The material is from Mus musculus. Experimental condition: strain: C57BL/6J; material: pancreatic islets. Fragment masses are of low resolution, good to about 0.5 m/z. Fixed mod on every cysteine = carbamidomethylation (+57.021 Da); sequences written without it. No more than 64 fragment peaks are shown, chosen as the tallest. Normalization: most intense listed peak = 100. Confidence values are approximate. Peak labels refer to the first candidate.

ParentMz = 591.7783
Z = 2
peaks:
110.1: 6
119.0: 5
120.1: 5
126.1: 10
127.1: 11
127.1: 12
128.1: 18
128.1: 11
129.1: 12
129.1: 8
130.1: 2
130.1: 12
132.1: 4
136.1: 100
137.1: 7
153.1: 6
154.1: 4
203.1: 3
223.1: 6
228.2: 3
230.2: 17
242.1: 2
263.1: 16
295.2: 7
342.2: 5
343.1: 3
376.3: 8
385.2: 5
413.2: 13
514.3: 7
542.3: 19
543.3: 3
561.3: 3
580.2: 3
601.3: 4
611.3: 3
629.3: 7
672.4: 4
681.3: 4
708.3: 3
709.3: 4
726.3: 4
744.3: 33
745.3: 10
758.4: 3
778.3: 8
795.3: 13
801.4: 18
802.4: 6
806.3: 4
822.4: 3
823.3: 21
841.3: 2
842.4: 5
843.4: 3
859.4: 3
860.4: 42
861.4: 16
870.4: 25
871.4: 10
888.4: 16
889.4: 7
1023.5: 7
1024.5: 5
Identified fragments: no assignments
Peptide candidates: unknown